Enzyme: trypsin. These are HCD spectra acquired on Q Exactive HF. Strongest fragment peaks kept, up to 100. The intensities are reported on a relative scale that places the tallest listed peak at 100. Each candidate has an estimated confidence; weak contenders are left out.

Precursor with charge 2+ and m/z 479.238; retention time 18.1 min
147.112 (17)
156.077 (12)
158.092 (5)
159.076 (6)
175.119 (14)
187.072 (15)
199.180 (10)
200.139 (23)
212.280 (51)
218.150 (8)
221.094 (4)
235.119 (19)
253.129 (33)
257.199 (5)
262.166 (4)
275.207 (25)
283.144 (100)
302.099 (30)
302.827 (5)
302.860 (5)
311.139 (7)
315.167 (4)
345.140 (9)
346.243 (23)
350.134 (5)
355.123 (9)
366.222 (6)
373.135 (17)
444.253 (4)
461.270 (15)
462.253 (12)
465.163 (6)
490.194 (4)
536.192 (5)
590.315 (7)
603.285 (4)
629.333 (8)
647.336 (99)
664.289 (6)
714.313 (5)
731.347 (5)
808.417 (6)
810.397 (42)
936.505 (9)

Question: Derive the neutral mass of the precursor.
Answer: The neutral mass is 956.461 Da, from (m/z − 1.00728) × 2.

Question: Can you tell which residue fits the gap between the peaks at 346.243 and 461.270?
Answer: The two peaks differ by 115.027; this matches aspartate (D), residue mass 115.027.

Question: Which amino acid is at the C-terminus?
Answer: Lysine (K)

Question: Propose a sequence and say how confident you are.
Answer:
#1 FYGEDAKK (confidence 0.99)

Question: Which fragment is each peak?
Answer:
  147.112 y1
  159.076 int(GE-CO)
  187.072 int(GE)
  200.139 int(AK)
  221.094 int(YG)
  257.199 y2-H2O
  275.207 y2
  283.144 a2
  302.099 int(GED)
  311.139 b2
  315.167 y6-H2O++
  346.243 y3
  350.134 int(YGE)
  373.135 int(GEDA)
  461.270 y4
  465.163 int(YGED)
  590.315 y5
  647.336 y6
  810.397 y7

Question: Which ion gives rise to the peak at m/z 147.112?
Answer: At m/z 147.112: y1, corresponding to the last residue (K), charge 1+.

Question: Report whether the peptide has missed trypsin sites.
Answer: The enzyme failed to cut after K7, giving a count of 1.

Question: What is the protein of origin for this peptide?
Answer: Aldehyde dehydrogenase, dimeric NADP-preferring (ALDH3A1, P30838), residues 271 to 278.